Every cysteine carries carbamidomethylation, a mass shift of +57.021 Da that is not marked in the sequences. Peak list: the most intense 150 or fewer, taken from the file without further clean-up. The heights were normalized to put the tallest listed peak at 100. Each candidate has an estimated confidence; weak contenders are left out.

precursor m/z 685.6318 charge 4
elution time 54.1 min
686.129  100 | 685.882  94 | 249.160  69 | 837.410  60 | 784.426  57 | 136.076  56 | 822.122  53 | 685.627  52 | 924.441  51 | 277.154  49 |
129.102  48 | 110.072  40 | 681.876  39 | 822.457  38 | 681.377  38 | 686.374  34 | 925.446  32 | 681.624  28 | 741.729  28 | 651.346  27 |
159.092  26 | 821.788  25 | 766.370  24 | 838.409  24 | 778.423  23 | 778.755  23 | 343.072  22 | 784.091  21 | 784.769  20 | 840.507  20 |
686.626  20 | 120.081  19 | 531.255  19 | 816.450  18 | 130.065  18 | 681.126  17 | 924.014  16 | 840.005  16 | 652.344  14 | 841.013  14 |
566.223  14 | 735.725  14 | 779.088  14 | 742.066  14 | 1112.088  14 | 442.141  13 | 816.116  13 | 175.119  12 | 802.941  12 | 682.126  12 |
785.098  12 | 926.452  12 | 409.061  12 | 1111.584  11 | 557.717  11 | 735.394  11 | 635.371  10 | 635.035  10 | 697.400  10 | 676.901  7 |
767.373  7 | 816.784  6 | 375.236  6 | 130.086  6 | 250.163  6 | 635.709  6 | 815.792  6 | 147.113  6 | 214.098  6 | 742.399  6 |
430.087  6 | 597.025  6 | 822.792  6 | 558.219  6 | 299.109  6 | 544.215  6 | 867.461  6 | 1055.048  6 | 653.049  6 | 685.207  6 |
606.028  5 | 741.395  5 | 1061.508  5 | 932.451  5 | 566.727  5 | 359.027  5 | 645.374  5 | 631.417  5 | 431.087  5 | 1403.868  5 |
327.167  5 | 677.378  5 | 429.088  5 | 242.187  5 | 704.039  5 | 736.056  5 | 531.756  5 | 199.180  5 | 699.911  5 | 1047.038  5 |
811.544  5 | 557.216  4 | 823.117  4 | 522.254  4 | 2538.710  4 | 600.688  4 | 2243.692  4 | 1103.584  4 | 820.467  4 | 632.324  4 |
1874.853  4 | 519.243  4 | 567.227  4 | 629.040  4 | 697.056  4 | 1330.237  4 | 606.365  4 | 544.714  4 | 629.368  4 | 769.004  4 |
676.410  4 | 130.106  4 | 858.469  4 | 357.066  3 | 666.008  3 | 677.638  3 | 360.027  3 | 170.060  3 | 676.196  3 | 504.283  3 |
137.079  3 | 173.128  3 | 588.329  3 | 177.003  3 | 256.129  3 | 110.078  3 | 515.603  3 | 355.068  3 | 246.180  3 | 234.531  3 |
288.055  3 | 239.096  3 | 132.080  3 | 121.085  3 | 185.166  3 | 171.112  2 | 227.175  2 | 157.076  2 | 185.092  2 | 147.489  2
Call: YLIKLLLLRGYAFNHSADFETVR
Certainty: 99%
Calculated monoisotopic mass: 2738.4908 Da
Share of listed intensity explained: 65%
Source protein: Actin-related protein 2 (ACTR2, P61160)
Organism: Homo sapiens
Measured neutral mass: 2738.498 Da
Peak identities: 686.129 precursor++++ iso2, 685.882 precursor++++ iso1, 249.160 a2, 837.410 y7, 784.426 y20+++ iso1, 136.076 immonium Y, 822.122 y21+++ iso1, 685.627 precursor++++, 924.441 y8, 277.154 b2, 110.072 immonium H, 681.876 precursor-NH3++++ iso2, 822.457 y21+++ iso2, 681.377 precursor-NH3++++, 686.374 precursor++++ iso3, 925.446 y8 iso1, 681.624 precursor-NH3++++ iso1, 651.346 y5, 821.788 y21+++, 766.370 y6, 838.409 y7 iso1, 784.091 y20+++, 840.507 b14++ iso1, 120.081 immonium F, 531.255 y9++, 681.126 precursor-H2O++++, 840.005 b14++, 652.344 y5 iso1, 841.013 b14++ iso2, 1112.088 y19++ iso1, 175.119 y1, 682.126 precursor-NH3++++ iso3, 926.452 y8 iso2, 1111.584 y19++, 635.371 b16+++ iso1, 635.035 b16+++, 767.373 y6 iso1, 375.236 y3, 250.163 a2 iso1, 635.709 b16+++ iso2, 822.792 y21+++ iso3, 1055.048 y18++, 606.028 b15+++, 741.395 y19+++, 1061.508 y9, 631.417 b5, 242.187 internal-IK, 531.756 y9++ iso1, 199.180 internal-LI-CO, 522.254 y9-H2O++, 697.056 b18+++, 606.365 b15+++ iso1, 666.008 y17+++, 504.283 y4, 137.079 immonium Y iso1, 121.085 immonium F iso1, 227.175 internal-LI

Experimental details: Source species: Homo sapiens. Proteolysis was carried out with trypsin. How were the ions fragmented? By HCD.